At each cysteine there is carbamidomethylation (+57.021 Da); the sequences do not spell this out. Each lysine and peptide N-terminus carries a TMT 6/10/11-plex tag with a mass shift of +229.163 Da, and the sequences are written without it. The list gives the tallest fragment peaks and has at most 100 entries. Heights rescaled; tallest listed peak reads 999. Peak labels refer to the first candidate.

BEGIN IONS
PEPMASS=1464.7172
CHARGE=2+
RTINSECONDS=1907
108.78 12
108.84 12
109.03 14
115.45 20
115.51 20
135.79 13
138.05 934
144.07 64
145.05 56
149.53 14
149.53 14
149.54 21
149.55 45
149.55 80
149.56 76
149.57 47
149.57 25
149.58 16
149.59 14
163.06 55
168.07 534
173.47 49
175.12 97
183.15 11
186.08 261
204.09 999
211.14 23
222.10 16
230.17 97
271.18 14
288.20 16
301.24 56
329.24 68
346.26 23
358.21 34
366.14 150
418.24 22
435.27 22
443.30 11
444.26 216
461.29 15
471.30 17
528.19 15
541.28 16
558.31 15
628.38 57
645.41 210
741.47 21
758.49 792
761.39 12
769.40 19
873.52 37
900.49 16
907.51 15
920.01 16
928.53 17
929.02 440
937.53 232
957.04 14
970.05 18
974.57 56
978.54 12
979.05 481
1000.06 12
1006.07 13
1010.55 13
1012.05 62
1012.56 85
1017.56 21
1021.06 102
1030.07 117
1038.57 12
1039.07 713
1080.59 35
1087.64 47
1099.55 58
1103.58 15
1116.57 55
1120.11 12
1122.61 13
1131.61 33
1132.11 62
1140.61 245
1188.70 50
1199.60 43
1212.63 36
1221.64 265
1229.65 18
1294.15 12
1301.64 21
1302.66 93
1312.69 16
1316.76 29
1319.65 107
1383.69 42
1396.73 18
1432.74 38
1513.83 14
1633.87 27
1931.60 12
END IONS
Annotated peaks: 175.12 [y1 +R], 288.20 [y2 +L], 435.27 [y3 +F], 645.41 [y5 +PL], 758.49 [y6 +I], 873.52 [y7 +D], 974.57 [y8 +T], 1087.64 [y9 +L], 1188.70 [y10 +T], 1316.76 [y11 +Q], 329.24 [b1 +V], 444.26 [b2 +D], 558.31 [b3 +N], 900.49 [b6 +QTL], 1116.57 [b8 +TD], 1229.65 [b9 +I], 271.18 [y2-17], 418.24 [y3-17], 628.38 [y5-17], 741.47 [y6-17], 541.28 [b3-17], 769.40 [b5-18], 1099.55 [b8-17], 1212.63 [b9-17], 301.24 [a1], 138.05 [ox HexNAc fragment], 144.07 [ox HexNAc fragment], 168.07 [ox HexNAc-2H2O], 186.08 [ox HexNAc-H2O], 204.09 [ox HexNAc], 366.14 [ox HexHexNAc], 528.19 [ox Hex2HexNAc], 937.53 [Y0^2+], 1039.07 [Y1^2+], 1140.61 [Y2^2+], 1221.64 [Y3^2+], 1302.66 [Y4^2+], 1383.69 [Y5^2+], 183.15 [int IP-28], 211.14 [int IP], 358.21 [int PLF], 471.30 [int IPLF], 230.17 [tag ion]
Suggested sequence: VDN[+1054.3700]QTLTDIPLFLR (confidence 90%)
Molecular formula: C122[13C]4H207N22[15N]O55; Monoisotopic mass: 2927.4212 Da; Mass error: -0.5 ppm; Backbone bonds with an ion: 12 of 13; Protein's organism: Chaetomium thermophilum; Observed mass: 2927.420 Da

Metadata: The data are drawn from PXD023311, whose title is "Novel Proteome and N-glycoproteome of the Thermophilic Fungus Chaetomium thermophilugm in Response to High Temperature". Organism: Thermochaetoides thermophila. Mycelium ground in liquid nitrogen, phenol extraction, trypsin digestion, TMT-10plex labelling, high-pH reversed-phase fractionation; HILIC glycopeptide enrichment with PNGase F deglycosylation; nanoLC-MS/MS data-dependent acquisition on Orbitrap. Experimental condition: strain: CGMCC 3.17990; material: mycelium; medium: CCM medium; time: 3 days growth; temperature: 30, 50 and 55 °C mixed in one TMT set; fraction: 9. The digest was prepared with trypsin. Spectra were recorded on Q Exactive Plus using HCD fragmentation.